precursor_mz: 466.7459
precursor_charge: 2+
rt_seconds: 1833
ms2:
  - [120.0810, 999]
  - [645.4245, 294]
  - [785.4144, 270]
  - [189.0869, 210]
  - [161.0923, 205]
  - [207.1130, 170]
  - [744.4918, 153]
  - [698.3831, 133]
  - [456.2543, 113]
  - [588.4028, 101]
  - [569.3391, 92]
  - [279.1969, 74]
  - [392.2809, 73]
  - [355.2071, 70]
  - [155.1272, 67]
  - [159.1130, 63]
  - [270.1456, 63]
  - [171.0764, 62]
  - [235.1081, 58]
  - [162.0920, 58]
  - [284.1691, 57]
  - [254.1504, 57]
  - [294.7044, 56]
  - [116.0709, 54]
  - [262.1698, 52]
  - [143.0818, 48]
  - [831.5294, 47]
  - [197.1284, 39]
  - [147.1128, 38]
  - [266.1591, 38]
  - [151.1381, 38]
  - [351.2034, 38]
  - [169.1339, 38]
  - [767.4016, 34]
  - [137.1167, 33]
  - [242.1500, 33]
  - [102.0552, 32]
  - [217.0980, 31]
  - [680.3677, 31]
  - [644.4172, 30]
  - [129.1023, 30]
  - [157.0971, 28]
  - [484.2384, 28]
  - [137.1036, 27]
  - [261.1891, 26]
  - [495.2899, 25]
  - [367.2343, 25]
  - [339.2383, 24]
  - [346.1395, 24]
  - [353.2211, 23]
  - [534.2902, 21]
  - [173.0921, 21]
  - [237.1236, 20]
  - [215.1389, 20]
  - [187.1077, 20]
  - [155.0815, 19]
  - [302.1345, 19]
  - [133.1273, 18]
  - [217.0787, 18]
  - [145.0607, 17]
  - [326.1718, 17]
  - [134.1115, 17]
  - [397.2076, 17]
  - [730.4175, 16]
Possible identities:
- FSELTAEK(+8) (confidence 0.99)
Modifications: a heavy SILAC label on K8
Formula: C35[13C]6H65N7[15N]2O15
Explained intensity: 51%
Bond coverage: 7 of 7
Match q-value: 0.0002
Protein match: T-complex protein 1 subunit epsilon (CCT5, P48643)
Protein's organism: Homo sapiens
Measured neutral mass: 931.477 Da
Peaks accounted for: {"155.1272": "y1 +K(+8)", "284.1691": "y2 +E", "355.2071": "y3 +A", "456.2543": "y4 +T", "569.3391": "y5 +L", "698.3831": "y6 +E", "785.4144": "y7 +S", "235.1081": "b2 +FS", "137.1167": "y1-H2O", "266.1591": "y2-H2O", "680.3677": "y6-H2O", "767.4016": "y7-H2O", "217.0980": "b2-H2O", "346.1395": "b3-H2O", "207.1130": "a2", "155.0815": "internal TA-H2O", "173.0921": "internal TA", "197.1284": "internal LT-H2O", "215.1389": "internal LT", "302.1345": "internal TAE", "102.0552": "imm(E)", "120.0810": "imm(F)"}

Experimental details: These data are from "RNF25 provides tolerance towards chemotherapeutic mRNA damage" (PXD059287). Source species: Homo sapiens. The sample: strain: HAP1; material: cells; dose: 5 µM; time: 4 hours; extract: diGly (ubiquitin remnant) peptide enrichment. enzyme=trypsin. The fragmentation method was HCD, and the measurements were made on Q Exactive Plus.